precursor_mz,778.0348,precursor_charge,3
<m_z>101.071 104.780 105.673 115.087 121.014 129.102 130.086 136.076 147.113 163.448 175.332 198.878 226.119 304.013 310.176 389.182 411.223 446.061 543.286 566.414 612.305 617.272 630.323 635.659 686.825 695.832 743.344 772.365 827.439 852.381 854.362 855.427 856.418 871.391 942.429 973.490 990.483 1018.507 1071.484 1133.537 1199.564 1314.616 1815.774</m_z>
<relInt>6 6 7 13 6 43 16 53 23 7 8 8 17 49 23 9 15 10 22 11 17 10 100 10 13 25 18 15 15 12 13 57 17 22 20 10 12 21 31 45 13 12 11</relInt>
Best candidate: RDISASPQYDKEAQC(cam)TATYK
Conf.: confident
Calculated monoisotopic mass: 2331.0801 Da
Mass error: +1.0 ppm
Backbone bonds with an ion: 12 of 19
Annotated peaks:
101.07	imm. Q
129.10	y1-H2O
130.09	y1-NH3
136.08	imm. Y
147.11	y1
226.12	int. PQ
310.18	y2
389.18	int. PQY
411.22	y3
543.29	b5
612.31	b6-H2O
630.32	b6
686.83	b12-H2O++
695.83	b12++
743.34	y6
772.37	p-NH3+++
827.44	a8
854.36	y7-NH3
855.43	b8
871.39	y7
942.43	y8
1018.51	b9
1071.48	y9
1133.54	b10
1199.56	y10
1314.62	y11

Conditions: The biological source of the sample is Helicobacter cinaedi CCUG 18818 = ATCC BAA-847. Recorded for this sample: strain: ATCC BAA-847. Enzyme: trypsin. Measured on Q Exactive HF.